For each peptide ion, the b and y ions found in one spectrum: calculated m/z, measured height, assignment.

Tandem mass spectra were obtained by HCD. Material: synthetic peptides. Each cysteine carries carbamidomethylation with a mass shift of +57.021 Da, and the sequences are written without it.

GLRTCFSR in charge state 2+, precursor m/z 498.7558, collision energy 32
171.113=0.308 = b_2
175.119=0.831 = y_1
262.151=0.111 = y_2
294.650=0.023 = b_5^2
327.214=0.223 = b_3
409.219=0.182 = y_3
411.700=0.064 = b_7^2
413.703=0.089 = y_6^2
428.262=0.069 = b_4
470.245=0.092 = y_7^2
569.250=0.359 = y_4
588.292=0.286 = b_5
670.298=1.000 = y_5
735.361=0.344 = b_6
822.393=0.431 = b_7

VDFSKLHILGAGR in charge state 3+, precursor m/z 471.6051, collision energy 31
175.119=0.245 = y_1
215.103=0.329 = b_2
232.140=0.038 = y_2
303.178=0.053 = y_3
360.199=0.574 = y_4
362.217=0.128 = y_7^2
414.224=0.092 = b_7^2
418.759=0.078 = y_8^2
470.766=0.044 = b_8^2
473.283=0.836 = y_5
482.806=0.222 = y_9^2
526.322=0.441 = y_10^2
527.308=0.122 = b_9^2
586.367=0.287 = y_6
591.338=0.163 = b_11^2
599.856=0.761 = y_11^2
657.370=1.000 = y_12^2
723.426=0.511 = y_7
827.441=0.197 = b_7
836.510=0.210 = y_8

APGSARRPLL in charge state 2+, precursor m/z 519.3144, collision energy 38
132.102=0.896 = y_1
169.097=0.402 = b_2
226.119=0.157 = b_3
245.186=0.073 = y_2
313.151=0.085 = b_4
342.239=0.312 = y_3
348.699=0.464 = b_7^2
363.243=0.106 = y_6^2
397.225=0.155 = b_8^2
435.269=0.140 = y_8^2
453.767=0.592 = b_9^2
483.796=1.000 = y_9^2
498.340=0.299 = y_4
696.390=0.178 = b_7
869.532=0.220 = y_8